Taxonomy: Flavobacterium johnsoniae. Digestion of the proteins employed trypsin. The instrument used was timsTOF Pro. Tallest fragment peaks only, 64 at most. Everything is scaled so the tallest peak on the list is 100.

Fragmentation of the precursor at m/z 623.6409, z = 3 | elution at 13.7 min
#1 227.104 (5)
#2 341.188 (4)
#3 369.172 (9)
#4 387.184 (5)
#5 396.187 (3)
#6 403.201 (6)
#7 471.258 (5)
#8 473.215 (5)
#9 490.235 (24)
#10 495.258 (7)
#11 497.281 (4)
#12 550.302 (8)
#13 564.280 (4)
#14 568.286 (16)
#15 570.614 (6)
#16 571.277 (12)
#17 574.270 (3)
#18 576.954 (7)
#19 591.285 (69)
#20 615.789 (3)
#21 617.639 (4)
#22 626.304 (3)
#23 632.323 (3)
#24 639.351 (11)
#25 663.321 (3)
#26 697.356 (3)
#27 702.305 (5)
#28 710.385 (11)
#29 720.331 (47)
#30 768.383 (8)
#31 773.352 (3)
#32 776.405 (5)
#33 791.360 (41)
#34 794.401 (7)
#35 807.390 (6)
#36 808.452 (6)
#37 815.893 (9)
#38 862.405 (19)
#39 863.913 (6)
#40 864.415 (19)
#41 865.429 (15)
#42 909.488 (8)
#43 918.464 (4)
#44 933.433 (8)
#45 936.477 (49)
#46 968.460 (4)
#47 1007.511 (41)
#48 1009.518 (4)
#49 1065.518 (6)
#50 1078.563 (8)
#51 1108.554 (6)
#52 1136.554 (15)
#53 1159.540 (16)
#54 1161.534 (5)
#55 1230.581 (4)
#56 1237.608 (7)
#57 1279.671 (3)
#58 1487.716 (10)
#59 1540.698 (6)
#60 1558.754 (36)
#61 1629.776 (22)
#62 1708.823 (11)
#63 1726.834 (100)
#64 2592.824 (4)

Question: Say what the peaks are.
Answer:
403.201  y4+
490.235  y5+ +S
591.285  y6+ +T
720.331  y7+ +E
791.360  y8+ +A
396.187  y8++
862.405  y9+ +A
933.433  y10+ +A
1159.540  y12+ +PE
1230.581  y13+ +A
615.789  y13++
1487.716  y15+ +EK
1558.754  y16+ +A
1629.776  y17+ +A
1726.834  y18+ +P
863.913  y18++
639.351  b7+
710.385  b8+ +A
936.477  b10+ +PE
1007.511  b11+ +A
1078.563  b12+ +A
473.215  y5-NH3+
702.305  y7-H2O+
773.352  y8-H2O+
387.184  y8-H2O++
1708.823  y18-H2O+
918.464  b10-H2O+
495.258  b11-H2O++
617.639  prec-H2O+++
227.104  int PE

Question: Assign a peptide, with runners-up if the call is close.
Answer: AAPAAEKAPEAAAETSNGGR, 99%

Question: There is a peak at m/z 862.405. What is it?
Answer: Assignment for m/z 862.405: y9+, i.e. the last 9 residues (AAETSNGGR), charge 1+.